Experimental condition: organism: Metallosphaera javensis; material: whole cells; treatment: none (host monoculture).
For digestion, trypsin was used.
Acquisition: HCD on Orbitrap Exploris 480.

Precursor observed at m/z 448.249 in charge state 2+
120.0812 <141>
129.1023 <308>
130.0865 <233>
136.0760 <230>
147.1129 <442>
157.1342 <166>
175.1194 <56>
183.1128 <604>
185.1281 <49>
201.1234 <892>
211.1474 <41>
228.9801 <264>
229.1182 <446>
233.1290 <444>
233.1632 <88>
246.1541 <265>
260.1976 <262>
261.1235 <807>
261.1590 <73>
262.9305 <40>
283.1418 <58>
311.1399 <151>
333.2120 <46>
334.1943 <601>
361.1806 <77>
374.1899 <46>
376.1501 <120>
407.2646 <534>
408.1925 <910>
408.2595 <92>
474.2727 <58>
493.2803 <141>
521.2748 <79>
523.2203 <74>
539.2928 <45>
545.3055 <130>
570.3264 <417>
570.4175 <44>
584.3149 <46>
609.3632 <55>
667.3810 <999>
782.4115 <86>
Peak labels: 147.1129 y1 +K; 260.1976 y2 +L; 407.2646 y3 +F; 570.3264 y4 +Y; 667.3810 y5 +P; 334.1943 y5^2+; 782.4115 y6 +D; 229.1182 b2 +LD; 129.1023 y1-H2O; 130.0865 y1-NH3; 201.1234 a2; 233.1290 int PY-CO; 233.1632 int FL-CO; 261.1235 int PY; 261.1590 int FL; 283.1418 int YF-CO; 311.1399 int YF; 376.1501 int DPY; 408.1925 int PYF; 521.2748 int PYFL; 523.2203 int DPYF; 120.0812 F immonium; 136.0760 Y immonium
Rank 1: LDPYFLK (prob. 99%)
Mods: none
Monoisotopic mass: 894.4851 Da
Matched intensity: 79%
Measured neutral mass: 894.483 Da